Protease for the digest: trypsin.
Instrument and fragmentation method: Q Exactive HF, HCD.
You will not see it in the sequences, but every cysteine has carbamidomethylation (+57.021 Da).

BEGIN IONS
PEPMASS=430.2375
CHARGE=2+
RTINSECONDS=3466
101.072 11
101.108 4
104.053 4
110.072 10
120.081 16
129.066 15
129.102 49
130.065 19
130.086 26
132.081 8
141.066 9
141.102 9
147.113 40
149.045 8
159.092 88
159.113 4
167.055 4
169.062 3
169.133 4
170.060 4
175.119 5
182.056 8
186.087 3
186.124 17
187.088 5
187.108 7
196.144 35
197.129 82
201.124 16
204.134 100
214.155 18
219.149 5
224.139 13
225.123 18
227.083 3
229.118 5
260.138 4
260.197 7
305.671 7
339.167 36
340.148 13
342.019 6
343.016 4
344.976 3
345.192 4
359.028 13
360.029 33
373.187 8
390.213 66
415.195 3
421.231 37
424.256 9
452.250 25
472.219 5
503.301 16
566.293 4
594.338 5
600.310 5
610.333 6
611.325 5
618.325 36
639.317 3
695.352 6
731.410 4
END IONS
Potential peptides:
- QLDLWGK: 99%
Elemental formula: C40H62N10O11
Monoisotopic mass: 858.4600 Da
Matched intensity: 64%
Cleavages seen: 6 of 6
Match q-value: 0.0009
Measured neutral mass: 858.460 Da
Residues whose order the peaks leave open: none
What each peak is: 101.072 -> a1, 101.108 -> K immonium, 129.102 -> y1-H2O, 130.086 -> y1-NH3, 147.113 -> y1, 159.092 -> W immonium, 186.124 -> y2-H2O, 187.108 -> y2-NH3, 201.124 -> internal LD-CO, 204.134 -> y2, 214.155 -> a2, 224.139 -> b2-H2O, 225.123 -> b2-NH3, 229.118 -> internal LD, 339.167 -> b3-H2O, 340.148 -> b3-NH3, 373.187 -> y3-NH3, 390.213 -> y3, 415.195 -> internal DLW, 421.231 -> prec-H2O^2+, 452.250 -> b4-H2O, 472.219 -> internal DLWG, 503.301 -> y4, 600.310 -> y5-H2O, 618.325 -> y5, 639.317 -> b5-NH3, 695.352 -> b6-H2O, 731.410 -> y6